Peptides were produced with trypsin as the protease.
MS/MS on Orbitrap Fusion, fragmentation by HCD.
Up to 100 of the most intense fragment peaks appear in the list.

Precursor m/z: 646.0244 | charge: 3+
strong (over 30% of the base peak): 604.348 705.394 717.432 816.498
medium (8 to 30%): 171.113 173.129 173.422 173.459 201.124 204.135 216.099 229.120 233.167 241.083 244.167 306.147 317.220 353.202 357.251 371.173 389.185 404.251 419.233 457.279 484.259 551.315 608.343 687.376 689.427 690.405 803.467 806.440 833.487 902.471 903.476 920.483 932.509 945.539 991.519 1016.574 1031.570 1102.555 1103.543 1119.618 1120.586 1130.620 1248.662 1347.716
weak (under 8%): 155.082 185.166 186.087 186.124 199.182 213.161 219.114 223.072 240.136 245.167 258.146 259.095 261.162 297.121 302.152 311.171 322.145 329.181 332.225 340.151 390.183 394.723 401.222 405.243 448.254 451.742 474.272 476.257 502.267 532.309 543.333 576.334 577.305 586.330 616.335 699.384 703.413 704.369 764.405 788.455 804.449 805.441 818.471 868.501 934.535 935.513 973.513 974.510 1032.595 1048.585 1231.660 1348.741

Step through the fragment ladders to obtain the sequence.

The uncharged mass of the precursor at m/z 646.0244 (3+) is 1935.051 Da.

y series from the C-terminal end, starting value H2O + H+ (19.018):
y2 204.135: +185.117 = perhaps G + K (order unknown)
y3 317.220: +113.085 = L/I
y4 404.251: +87.031 = S
y5 551.315: +147.064 = F
y6 608.343: +57.028 = G
y7 705.394: +97.051 = P
y8 806.440: +101.046 = T
y9 920.483: +114.043 = N
y10 991.519: +71.036 = A
The gap from the last y ion to the whole peptide (MH+) is 944.54, which corresponds to a gap that this step does not resolve

Beginning at a proton (1.007), read the b ions from the N-terminus:
b2 186.124: +185.117 = perhaps G + K (order unknown)
b? 457.279: +271.155 = a gap that this step does not resolve
b? 604.348: +147.069 = F
b? 717.432: +113.084 = L/I
b? 816.498: +99.066 = V
b? 945.539: +129.041 = E
b? 1016.574: +71.035 = A
b? 1130.620: +114.046 = N
b? 1231.660: +101.040 = T

So far the sequence reads [185.117 Da][271.155 Da]FLVEANTPGFSL[185.117 Da], with masses in place of the unread parts. Any L could be I.

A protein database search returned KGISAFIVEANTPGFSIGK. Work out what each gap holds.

185.117: KG, 185.116 by calculation
271.155: ISA, 271.153 by calculation
185.117: GK, 185.116 by calculation
Peptide mass: 1935.047 Da (calculated).

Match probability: 99%
Peak identities:
* 204.135 = y2+
* 317.220 = y3+
* 404.251 = y4+
* 551.315 = y5+
* 608.343 = y6+
* 705.394 = y7+
* 353.202 = y7++
* 806.440 = y8+
* 920.483 = y9+
* 991.519 = y10+
* 186.124 = b2+
* 457.279 = b5+
* 604.348 = b6+
* 717.432 = b7+
* 816.498 = b8+
* 945.539 = b9+
* 1016.574 = b10+
* 1130.620 = b11+
* 1231.660 = b12+
* 616.335 = b12++
* 687.376 = y7-H2O+
* 394.723 = y8-H2O++
* 902.471 = y9-H2O+
* 451.742 = y9-H2O++
* 973.513 = y10-H2O+
* 974.510 = y10-NH3+
* 1102.555 = y11-H2O+
* 1103.543 = y11-NH3+
* 586.330 = b6-H2O+
* 155.082 = internal-PG
* 171.113 = internal-GI
* 173.129 = internal-IS-CO
* 185.166 = internal-IV-CO
* 186.087 = internal-AN
* 201.124 = internal-IS
* 213.161 = internal-IV
* 216.099 = internal-NT
* 219.114 = internal-AF
* 229.120 = internal-VE
* 233.167 = internal-FI-CO
* 240.136 = internal-GIS-H2O
* 258.146 = internal-GIS
* 261.162 = internal-FI
* 302.152 = internal-PGF
* 306.147 = internal-SAF
* 329.181 = internal-GISA
* 389.185 = internal-PGFS
* 419.233 = internal-ISAF
* 502.267 = internal-PGFSI